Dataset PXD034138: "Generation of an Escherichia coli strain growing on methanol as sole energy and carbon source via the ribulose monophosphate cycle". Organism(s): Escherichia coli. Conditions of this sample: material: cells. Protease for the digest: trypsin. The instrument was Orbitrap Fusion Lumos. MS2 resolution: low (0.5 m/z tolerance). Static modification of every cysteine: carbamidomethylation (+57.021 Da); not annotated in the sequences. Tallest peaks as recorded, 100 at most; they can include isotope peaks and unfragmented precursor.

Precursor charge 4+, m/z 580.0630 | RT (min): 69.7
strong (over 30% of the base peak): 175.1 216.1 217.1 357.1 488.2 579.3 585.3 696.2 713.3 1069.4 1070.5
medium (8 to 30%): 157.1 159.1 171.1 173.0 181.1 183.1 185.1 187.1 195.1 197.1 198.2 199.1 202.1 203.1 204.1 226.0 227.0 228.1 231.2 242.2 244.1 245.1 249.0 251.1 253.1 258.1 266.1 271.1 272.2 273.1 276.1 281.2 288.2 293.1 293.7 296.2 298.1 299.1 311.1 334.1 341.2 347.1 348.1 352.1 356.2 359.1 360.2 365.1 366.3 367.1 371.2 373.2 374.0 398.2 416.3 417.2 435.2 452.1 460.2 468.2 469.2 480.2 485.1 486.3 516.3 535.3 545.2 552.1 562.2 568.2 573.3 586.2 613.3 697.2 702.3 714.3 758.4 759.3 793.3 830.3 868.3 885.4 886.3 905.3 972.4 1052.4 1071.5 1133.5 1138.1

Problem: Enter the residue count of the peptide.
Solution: Number of residues: 21.

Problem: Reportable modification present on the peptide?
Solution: No, there is none to report.

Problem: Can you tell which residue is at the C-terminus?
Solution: It is arginine (R).

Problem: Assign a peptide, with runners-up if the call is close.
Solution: SKPFKLNSAFKPSGDQPEAIR
Probability correct: 0.99

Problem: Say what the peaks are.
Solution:
- 175.1: y1
- 288.2: y2
- 359.1: y3
- 488.2: y4
- 585.3: y5
- 713.3: y6
- 357.1: y6++
- 885.4: y8
- 972.4: y9
- 1069.4: y10
- 535.3: y10++
- 216.1: b2
- 460.2: b4
- 271.1: y2-NH3
- 341.2: y3-H2O
- 157.1: b3++ or y1-H2O
- 586.2: y5 M+1
- 714.3: y6 M+1
- 886.3: y8 M+1
- 1070.5: y10 M+1

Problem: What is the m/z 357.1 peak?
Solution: m/z 357.1 is assigned as y6++, that is, the last 6 residues (QPEAIR), charge 2+.

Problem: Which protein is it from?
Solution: UvrABC system protein B (uvrB, P0A8F9), residues 2 to 22.

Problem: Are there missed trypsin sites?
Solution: Missed after K5; count 1.

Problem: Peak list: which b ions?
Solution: b2 and b4.